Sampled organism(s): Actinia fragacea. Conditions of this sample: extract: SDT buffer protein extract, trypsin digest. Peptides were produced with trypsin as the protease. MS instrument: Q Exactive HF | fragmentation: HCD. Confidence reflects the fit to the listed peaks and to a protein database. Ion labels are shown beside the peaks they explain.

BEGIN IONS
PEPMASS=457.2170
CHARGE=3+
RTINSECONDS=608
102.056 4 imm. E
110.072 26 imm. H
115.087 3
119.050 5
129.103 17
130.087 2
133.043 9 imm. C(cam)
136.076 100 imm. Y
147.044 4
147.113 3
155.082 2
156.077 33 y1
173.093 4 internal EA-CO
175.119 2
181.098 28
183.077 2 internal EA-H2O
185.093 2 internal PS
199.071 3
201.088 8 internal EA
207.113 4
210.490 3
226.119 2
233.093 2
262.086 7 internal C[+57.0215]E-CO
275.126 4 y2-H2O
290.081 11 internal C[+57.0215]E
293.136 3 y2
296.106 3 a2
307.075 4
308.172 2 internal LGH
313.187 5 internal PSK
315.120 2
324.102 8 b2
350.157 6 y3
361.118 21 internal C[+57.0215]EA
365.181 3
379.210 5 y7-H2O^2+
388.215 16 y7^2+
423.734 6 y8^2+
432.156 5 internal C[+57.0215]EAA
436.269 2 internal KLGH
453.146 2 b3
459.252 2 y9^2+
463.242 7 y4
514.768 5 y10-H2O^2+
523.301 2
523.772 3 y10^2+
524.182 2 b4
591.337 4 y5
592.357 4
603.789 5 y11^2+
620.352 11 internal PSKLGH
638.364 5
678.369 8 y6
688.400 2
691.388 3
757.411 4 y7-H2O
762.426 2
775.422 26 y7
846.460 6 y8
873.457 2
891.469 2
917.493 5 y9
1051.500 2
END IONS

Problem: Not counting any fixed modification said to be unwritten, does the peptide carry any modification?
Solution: Yes, it is modified: carbamidomethylation on C2.

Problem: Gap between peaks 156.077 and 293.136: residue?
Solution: Peak-to-peak difference 137.059; matches histidine (H), residue mass 137.059.

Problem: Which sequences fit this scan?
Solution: YC[+57.0215]EAAPSKLGHH
Probability correct: 0.99